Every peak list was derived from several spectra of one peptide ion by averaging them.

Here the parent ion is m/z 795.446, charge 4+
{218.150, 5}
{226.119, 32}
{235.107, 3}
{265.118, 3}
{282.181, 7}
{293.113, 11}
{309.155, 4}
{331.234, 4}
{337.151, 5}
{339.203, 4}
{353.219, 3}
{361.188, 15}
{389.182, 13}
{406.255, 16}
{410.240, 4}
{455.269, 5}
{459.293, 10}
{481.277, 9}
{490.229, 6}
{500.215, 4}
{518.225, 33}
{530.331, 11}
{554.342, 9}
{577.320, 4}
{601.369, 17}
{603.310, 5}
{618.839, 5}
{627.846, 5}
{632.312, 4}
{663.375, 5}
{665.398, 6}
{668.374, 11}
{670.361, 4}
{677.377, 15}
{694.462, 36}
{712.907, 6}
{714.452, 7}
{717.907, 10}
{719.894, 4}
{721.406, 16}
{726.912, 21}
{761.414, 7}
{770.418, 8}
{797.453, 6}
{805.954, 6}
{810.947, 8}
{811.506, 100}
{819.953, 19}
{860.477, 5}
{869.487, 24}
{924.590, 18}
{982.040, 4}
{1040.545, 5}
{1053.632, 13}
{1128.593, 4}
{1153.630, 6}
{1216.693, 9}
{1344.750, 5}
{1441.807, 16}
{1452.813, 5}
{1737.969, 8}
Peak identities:
* 218.150 = y2
* 226.119 = internal-PGA
* 235.107 = internal-AY
* 265.118 = internal-YE-CO
* 282.181 = internal-PLA
* 293.113 = internal-YE
* 331.234 = y3
* 353.219 = internal-PLAA
* 389.182 = internal-PGAY
* 406.255 = y9++
* 410.240 = internal-PLAAG
* 455.269 = b4
* 459.293 = y5
* 481.277 = internal-PLAAGA
* 518.225 = internal-PGAYE
* 530.331 = y6
* 554.342 = b5
* 577.320 = b10++
* 601.369 = y7
* 618.839 = b11-H2O++
* 627.846 = b11++
* 668.374 = b12-H2O++
* 677.377 = b12++
* 714.452 = y8
* 717.907 = b13-H2O++
* 721.406 = y15++
* 726.912 = b13++
* 810.947 = b14-H2O++
* 811.506 = y9
* 819.953 = b14++
* 860.477 = b15-H2O++
* 869.487 = b15++
* 924.590 = y10
* 982.040 = b18++
* 1040.545 = b9
* 1053.632 = y11
* 1153.630 = b10
* 1216.693 = y12
* 1344.750 = y14
* 1441.807 = y15
* 1452.813 = b13
* 1737.969 = b15
What it could be:
1. RIGQVKDENITVVWVPGAYELPLAAGALAK - 0.99
PTMs: none
Formula: C146H236N38O41
Matched intensity: 79%
Protein: 6,7-dimethyl-8-ribityllumazine synthase (ribE, P61714)
Species: Escherichia coli
Residues whose order the peaks leave open: R1-Q4, K6-N9, G17-A18, G26-A27, A29-K30

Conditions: Species of origin: Escherichia coli. Ions fragmented via HCD.